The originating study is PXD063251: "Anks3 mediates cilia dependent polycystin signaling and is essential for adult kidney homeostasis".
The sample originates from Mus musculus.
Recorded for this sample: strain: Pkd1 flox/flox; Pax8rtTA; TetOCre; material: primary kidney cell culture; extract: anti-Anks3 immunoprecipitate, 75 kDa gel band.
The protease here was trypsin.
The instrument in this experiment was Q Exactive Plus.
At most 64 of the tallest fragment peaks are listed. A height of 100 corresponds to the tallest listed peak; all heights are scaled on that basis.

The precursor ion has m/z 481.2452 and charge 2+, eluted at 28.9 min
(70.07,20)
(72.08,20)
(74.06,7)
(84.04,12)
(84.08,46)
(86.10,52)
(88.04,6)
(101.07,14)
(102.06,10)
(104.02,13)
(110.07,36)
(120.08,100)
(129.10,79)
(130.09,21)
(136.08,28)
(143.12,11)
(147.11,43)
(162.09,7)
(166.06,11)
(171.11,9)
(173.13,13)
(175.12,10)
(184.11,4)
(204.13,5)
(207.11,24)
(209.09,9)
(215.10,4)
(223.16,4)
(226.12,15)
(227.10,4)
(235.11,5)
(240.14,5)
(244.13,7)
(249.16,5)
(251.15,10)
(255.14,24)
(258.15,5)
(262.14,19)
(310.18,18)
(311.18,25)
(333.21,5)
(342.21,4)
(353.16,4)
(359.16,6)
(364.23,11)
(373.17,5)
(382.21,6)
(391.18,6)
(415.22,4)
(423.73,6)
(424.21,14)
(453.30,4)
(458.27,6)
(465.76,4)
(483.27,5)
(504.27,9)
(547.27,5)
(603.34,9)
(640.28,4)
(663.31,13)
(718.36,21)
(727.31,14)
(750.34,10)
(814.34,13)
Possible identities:
  DKDVLEDK, 0.99
Modifications: none
Calculated mass: 960.4764 Da
Error: -0.6 ppm
Protein match: Bromodomain-containing protein 7 (Brd7, O88665)
Protein positions: 298-305
Species: Mus musculus
Residues the ladder does not order: none
Explained peaks: 72.08 imm. V | 84.04 imm. E-H2O | 84.08 imm. K-NH3 | 86.10 imm. L/I | 88.04 a1 | 102.06 imm. E | 129.10 y1-H2O | 130.09 y1-NH3 | 147.11 y1 | 226.12 b2-H2O | 227.10 b2-NH3 | 244.13 b2 | 262.14 y2 | 359.16 b3 | 373.17 y3-H2O | 391.18 y3 | 415.22 y7-NH3++ | 423.73 y7++ | 504.27 y4 | 603.34 y5 | 718.36 y6